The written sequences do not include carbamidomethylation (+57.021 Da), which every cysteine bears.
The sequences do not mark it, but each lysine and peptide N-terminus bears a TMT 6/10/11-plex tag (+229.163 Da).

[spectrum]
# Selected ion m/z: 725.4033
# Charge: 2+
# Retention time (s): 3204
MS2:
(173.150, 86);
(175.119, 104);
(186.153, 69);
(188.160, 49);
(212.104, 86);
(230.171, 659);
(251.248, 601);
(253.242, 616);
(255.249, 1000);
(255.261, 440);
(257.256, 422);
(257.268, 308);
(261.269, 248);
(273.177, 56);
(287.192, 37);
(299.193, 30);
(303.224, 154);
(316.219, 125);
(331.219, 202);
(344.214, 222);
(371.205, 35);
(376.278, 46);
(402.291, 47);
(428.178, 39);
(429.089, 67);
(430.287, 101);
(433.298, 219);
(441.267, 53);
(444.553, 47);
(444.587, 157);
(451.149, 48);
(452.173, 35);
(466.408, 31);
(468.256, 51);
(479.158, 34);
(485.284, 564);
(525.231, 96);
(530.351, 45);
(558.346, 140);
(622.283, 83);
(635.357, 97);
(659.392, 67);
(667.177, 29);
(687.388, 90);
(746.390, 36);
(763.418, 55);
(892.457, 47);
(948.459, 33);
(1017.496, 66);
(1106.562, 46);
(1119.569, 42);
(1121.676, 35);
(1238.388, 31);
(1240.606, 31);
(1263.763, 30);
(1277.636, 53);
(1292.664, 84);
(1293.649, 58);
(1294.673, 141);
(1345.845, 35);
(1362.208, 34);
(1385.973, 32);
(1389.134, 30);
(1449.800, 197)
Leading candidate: TVQEQSDGK
Confidence in the match: 0.99
Mods: only the fixed ones
Chemical formula: C55[13C]8H106N14[15N]2O22
Calculated mass: 1448.7877 Da
Precursor mass error: +3.0 ppm
Matched intensity: 25%
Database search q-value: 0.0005
Source protein: glutaminase (A0A3Q2D8C4)
Location: 165-173
Taxon: Cyprinodon variegatus
Precursor neutral mass: 1448.792 Da
Marked peaks:
- 376.278: y1+
- 433.298: y2+
- 635.357: y4+
- 763.418: y5+
- 892.457: y6+
- 331.219: b1+
- 430.287: b2+
- 558.346: b3+
- 687.388: b4+
- 746.390: y5-NH3+
- 303.224: a1+
- 402.291: a2+
- 530.351: a3+
- 659.392: a4+
- 1449.800: precursor+
- 230.171: intact tag

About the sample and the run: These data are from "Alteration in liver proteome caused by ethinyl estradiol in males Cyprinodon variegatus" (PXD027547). Source organism: Cyprinodon variegatus. Recorded for this sample: run type: fraction series; material: liver; sex: male; TMT mix: 5 ethinyl estradiol 100 ng/L pools and 5 solvent control (DMSO) pools; time: 7 days exposure. Cleavage enzyme: trypsin. Instrument = LTQ Orbitrap Elite.